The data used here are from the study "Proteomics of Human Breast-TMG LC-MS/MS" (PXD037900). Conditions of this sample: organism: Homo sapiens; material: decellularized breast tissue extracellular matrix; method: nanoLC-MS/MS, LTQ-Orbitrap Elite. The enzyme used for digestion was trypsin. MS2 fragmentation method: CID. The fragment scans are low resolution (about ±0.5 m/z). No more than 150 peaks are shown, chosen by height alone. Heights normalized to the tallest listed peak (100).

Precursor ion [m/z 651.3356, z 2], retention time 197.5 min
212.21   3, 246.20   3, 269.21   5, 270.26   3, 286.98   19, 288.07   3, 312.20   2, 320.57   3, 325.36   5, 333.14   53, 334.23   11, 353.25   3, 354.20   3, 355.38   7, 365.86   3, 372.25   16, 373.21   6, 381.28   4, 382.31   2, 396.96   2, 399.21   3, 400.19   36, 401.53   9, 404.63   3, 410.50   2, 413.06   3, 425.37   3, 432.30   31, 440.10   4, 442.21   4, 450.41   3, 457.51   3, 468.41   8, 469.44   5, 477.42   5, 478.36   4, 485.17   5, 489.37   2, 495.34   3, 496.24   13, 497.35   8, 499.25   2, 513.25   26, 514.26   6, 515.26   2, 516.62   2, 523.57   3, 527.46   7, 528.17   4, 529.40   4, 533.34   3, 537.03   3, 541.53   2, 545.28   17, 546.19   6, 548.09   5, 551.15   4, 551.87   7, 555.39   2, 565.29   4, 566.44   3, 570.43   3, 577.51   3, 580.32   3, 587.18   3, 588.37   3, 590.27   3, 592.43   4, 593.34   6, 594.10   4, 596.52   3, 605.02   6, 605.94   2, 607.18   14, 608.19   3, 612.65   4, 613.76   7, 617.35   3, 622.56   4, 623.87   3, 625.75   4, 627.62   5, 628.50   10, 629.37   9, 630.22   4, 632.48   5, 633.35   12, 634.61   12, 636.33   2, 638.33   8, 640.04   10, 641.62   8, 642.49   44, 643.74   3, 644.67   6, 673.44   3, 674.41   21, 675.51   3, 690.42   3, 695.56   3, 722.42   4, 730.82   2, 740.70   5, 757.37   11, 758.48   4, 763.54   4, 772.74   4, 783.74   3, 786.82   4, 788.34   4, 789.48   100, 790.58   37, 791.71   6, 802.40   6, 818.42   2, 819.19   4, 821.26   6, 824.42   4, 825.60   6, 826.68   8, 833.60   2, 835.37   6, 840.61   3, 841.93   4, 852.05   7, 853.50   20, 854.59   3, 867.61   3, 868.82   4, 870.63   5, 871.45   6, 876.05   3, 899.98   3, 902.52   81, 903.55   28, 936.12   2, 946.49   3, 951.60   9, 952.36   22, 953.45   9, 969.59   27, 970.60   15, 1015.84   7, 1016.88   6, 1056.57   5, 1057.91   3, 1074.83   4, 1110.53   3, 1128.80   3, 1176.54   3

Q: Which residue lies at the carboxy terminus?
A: Arginine [R].

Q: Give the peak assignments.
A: 246.20: y2, 333.14: y3, 432.30: y4, 545.28: y5, 674.41: y6, 789.48: y7, 902.52: y8, 286.98: b3, 400.19: b4, 513.25: b5, 757.37: b7, 969.59: b9, 1056.57: b10, 269.21: b3-H2O, 495.34: b5-H2O, 496.24: b5-NH3, 853.50: b8-NH3, 951.60: b9-H2O, 1110.53: b11-NH3, 372.25: a4, 642.49: precursor-H2O 2+, 514.26: b5 13C, 546.19: y5 13C, 675.51: y6 13C, 758.48: b7 13C, 790.58: y7 13C, 854.59: b8-NH3 13C, 903.55: y8 13C, 970.60: b9 13C

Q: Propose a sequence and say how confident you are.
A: DGNLIDELVSAR
Conf.: 0.99

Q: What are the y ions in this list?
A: y2, y3, y4, y5, y6, y7 and y8.